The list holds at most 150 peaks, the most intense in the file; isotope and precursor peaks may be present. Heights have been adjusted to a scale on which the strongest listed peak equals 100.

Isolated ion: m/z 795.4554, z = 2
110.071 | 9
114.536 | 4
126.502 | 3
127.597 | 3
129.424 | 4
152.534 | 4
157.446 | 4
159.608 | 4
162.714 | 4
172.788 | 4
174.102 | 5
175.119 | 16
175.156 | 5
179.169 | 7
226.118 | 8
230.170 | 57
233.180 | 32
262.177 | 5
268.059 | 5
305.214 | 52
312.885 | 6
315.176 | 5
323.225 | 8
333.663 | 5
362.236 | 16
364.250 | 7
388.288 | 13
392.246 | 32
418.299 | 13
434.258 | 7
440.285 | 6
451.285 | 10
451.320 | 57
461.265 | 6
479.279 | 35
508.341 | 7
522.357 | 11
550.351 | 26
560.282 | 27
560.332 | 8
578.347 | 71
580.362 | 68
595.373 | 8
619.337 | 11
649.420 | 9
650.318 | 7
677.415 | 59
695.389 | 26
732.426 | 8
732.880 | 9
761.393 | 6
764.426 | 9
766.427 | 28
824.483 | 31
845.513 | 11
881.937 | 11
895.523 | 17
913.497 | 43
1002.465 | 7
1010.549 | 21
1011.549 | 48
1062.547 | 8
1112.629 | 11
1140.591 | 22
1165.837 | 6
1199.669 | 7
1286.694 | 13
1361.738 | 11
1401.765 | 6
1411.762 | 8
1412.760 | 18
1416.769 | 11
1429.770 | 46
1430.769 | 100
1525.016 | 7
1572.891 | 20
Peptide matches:
#1 [TMTpro]-SSVVFADEK[TMTpro] - confident, 99%
Chemical formula: C59[13C]14H118N12[15N]4O22
Theoretical neutral mass: 1588.8958 Da
Precursor mass error: +0.3 ppm
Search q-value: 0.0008
Protein: Dedicator of cytokinesis protein 2 (Dock2, Q8C3J5)
Protein positions: 1703-1711
Observed mass: 1588.896 Da
Order taken from the database: none
Matched peaks: 578.347 b(3), 580.362 y(2), 677.415 b(4), 451.320 y(1), 305.214 tag ion, 913.497 y(5), 479.279 b(2), 392.246 b(1), 824.483 b(5), 766.427 y(4), 695.389 y(3), 550.351 a(3), 1010.549 b(7), 895.523 b(6), 451.285 a(2), 649.420 a(4), 560.332 b(3)-H2O, 364.250 a(1), 461.265 b(2)-H2O

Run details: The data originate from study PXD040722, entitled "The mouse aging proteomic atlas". Source organism: Mus musculus. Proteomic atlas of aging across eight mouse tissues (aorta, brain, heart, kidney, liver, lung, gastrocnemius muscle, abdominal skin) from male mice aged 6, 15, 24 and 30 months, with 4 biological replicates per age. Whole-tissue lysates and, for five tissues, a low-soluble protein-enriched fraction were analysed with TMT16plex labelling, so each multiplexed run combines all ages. Sample details: strain: C57BL/6J; genotype: wild type; mixed in run: ages 6, 15, 24 and 30 months. Proteolytic enzyme: trypsin. Note that the instrument was Orbitrap Fusion Lumos.